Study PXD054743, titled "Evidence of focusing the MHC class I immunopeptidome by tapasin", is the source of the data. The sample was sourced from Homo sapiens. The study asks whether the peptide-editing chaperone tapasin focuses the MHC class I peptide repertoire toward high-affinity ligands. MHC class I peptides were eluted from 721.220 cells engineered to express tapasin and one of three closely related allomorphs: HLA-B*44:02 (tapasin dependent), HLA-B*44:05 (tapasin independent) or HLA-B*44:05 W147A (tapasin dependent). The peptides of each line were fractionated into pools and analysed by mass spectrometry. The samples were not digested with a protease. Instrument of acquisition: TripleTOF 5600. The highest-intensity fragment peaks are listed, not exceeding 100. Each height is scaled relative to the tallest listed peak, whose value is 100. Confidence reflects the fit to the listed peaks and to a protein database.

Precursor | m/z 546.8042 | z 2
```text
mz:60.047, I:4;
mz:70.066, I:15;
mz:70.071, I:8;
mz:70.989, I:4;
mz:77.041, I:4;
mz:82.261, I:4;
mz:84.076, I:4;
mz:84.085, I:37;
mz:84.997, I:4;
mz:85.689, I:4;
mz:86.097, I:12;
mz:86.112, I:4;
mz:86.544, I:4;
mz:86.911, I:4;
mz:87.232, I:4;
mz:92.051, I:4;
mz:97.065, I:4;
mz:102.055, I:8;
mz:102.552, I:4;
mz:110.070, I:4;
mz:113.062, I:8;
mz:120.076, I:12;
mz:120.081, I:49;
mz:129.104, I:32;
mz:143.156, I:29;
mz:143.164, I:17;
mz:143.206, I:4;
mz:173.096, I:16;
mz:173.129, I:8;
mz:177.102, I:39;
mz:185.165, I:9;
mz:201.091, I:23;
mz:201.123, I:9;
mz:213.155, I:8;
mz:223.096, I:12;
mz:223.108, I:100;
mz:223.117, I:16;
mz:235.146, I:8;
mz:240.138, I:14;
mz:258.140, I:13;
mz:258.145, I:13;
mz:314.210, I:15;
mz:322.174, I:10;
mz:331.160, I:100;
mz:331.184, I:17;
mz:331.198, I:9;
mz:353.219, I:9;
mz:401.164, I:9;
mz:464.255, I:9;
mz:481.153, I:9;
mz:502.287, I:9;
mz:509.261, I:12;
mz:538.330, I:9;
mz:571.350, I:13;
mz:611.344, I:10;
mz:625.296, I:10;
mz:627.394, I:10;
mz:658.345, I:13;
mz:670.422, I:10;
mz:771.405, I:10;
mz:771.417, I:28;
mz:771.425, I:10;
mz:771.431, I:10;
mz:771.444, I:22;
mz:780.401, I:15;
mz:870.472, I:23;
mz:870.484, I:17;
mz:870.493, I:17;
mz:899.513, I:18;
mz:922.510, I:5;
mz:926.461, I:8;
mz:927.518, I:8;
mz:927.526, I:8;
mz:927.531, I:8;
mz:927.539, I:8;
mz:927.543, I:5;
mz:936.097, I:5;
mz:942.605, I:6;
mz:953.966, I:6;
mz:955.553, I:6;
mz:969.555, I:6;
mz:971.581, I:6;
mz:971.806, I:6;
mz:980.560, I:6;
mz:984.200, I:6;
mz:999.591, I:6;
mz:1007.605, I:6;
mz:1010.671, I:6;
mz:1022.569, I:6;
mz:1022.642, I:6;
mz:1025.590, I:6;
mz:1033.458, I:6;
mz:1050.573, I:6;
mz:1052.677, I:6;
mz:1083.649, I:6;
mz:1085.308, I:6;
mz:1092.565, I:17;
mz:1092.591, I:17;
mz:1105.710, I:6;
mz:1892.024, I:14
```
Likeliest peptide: AEEKSLLVGF
Posterior probability: 0.95
Not ruled out: none close
Mods: none | Chemical formula: C50H81N11O16 | Calculated monoisotopic mass: 1091.5863 Da | Precursor mass error: +6.9 ppm | Matched intensity: 23% | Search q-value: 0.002 | From protein: Protein GPR108 (GPR108, Q9NPR9) | Residues: 74-83 | Organism: Homo sapiens | Residues whose order the peaks leave open: A1-E2, E3-L6
Marked peaks: 86.097: L/I immonium | 102.055: E immonium | 120.081: F immonium | 201.091: b2 | 223.108: y2 | 314.210: int. SLL | 322.174: y3 | 464.255: b9^2 | 658.345: b6 | 771.425: b7 | 870.493: b8 | 927.518: b9 | 1092.591: prec